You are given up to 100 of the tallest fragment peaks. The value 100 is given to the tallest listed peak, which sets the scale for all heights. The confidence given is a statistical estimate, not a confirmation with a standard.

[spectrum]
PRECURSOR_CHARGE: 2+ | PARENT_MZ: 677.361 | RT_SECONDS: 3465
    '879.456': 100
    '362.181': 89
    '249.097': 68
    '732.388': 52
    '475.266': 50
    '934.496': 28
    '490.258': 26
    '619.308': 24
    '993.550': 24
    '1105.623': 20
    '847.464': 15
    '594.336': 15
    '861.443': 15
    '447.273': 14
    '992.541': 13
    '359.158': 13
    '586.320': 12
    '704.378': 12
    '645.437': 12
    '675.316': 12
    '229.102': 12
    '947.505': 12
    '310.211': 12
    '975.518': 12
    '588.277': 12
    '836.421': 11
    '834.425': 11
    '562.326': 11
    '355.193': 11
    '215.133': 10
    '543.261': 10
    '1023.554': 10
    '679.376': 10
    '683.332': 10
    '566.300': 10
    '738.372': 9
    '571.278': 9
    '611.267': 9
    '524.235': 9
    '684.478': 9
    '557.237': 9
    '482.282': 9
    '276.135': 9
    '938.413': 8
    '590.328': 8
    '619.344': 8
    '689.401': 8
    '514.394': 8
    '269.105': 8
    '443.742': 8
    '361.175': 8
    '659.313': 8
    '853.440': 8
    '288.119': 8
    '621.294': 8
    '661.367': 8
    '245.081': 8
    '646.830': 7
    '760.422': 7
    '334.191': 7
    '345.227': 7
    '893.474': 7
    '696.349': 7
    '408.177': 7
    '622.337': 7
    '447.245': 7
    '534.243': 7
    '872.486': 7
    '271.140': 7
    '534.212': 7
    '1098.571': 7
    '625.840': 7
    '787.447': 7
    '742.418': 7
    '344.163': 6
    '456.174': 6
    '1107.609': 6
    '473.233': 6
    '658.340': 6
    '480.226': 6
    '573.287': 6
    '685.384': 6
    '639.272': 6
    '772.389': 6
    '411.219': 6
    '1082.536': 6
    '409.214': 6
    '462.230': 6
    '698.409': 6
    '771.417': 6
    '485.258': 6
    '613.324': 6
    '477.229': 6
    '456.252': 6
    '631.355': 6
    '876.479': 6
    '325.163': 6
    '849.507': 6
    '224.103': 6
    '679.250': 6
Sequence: (pyro)-QHLLFLETVDR
Estimated probability: 0.99
PTMs: cyclisation to pyroglutamate on the N-terminus; Formula: C62H96N16O18; Backbone bonds with an ion: 6 of 10; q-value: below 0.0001; Residues whose order the peaks leave open: Q1-H2, T8-R11
Explained peaks:
249.097,b2
334.191,a3
362.181,b3
447.273,a4
473.233,y4-17
475.266,b4
490.258,y4
594.336,a5
619.308,y5
622.337,b5
732.388,y6
861.443,y7-18
879.456,y7
947.505,b8-18
975.518,y8-17
992.541,y8
1105.623,y9

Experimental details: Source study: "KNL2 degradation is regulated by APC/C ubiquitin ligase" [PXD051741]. organism=Arabidopsis thaliana. Experimental condition: extract: IgG bead affinity purification, in-gel tryptic digest. The protease here was trypsin. The instrument used was maXis.